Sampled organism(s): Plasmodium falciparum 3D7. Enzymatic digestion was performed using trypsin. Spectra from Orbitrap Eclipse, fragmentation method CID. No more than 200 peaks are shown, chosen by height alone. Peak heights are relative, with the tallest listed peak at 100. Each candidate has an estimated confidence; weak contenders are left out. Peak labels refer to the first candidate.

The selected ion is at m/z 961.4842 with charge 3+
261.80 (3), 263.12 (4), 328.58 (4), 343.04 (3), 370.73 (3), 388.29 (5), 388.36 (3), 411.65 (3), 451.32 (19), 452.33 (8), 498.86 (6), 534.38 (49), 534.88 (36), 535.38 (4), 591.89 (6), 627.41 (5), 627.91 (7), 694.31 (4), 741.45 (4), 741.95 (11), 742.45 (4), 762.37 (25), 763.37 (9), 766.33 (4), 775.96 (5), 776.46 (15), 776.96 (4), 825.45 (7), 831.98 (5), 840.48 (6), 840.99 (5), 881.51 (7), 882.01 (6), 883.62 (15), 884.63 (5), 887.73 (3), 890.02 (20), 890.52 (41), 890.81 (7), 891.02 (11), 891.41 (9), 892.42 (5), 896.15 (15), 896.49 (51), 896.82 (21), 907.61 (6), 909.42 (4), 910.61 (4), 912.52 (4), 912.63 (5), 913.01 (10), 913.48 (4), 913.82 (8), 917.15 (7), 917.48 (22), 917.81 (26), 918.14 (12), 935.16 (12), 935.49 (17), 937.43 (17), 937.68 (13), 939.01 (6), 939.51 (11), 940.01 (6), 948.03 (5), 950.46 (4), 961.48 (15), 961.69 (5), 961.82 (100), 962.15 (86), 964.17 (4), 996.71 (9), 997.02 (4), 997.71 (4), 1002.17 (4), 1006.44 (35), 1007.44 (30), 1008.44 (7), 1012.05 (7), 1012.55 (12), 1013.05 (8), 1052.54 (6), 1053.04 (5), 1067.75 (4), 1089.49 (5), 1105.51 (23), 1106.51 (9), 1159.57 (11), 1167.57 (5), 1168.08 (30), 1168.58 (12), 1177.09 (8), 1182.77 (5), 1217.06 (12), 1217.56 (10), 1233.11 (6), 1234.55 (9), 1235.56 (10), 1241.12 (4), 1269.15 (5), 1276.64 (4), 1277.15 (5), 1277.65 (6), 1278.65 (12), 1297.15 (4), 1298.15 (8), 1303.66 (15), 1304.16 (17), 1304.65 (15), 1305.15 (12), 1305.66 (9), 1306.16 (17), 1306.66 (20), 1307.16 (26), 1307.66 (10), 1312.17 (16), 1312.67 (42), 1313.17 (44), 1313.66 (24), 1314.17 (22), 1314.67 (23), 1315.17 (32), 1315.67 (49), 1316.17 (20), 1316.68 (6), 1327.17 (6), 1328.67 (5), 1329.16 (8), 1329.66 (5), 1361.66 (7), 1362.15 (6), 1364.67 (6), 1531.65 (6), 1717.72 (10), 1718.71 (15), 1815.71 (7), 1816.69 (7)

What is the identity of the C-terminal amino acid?
Lysine (K).

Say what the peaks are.
y1+ +K[TMTpro] = 451.32, y2+ +K[TMTpro] = 883.62, y3+ +L = 996.71, y3++ = 498.86, y4+ +A = 1067.75, y4++ = 534.38, y5+ +D = 1182.77, y5++ = 591.89, y6++ +A = 627.41, y8++ +NN = 741.45, y11++ +VES[Phospho] = 939.01, b4+ = 762.37, b5+ +E = 891.41, b6+ +D = 1006.44, b7+ +V = 1105.51, b8+ +E = 1234.55, b13+ = 1815.71, y9-H3PO4++ = 775.96, y10-H3PO4++ = 840.48, y11-H3PO4++ = 890.02, y13-H3PO4++ = 1012.05, b11-H3PO4+ = 1531.65, b13-H3PO4+ = 1717.72, b16-H3PO4++ = 1167.57, prec+++ = 961.48, y1+ iso1 = 452.33, y4++ iso1 = 534.88, y4++ iso2 = 535.38, y6++ iso1 = 627.91, b4+ iso1 = 763.37, y10-H3PO4++ iso1 = 840.99, y2+ iso1 = 884.63, y11-H3PO4++ iso1 = 890.52, y11-H3PO4++ iso2 = 891.02, b5+ iso1 = 892.42, y11++ iso1 = 939.51, y11++ iso2 = 940.01, y3+ iso1 = 997.71, b6+ iso1 = 1007.44, b6+ iso2 = 1008.44, y13-H3PO4++ iso1 = 1012.55, y13-H3PO4++ iso2 = 1013.05, b7+ iso1 = 1106.51, b8+ iso1 = 1235.56, b13-H3PO4+ iso1 = 1718.71

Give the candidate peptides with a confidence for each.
{"[TMTpro]-NNNDEDVES[Phospho]NNADALK[TMTpro]K[TMTpro]": 0.99}

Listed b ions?
b4, b5, b6, b7, b8 and b13.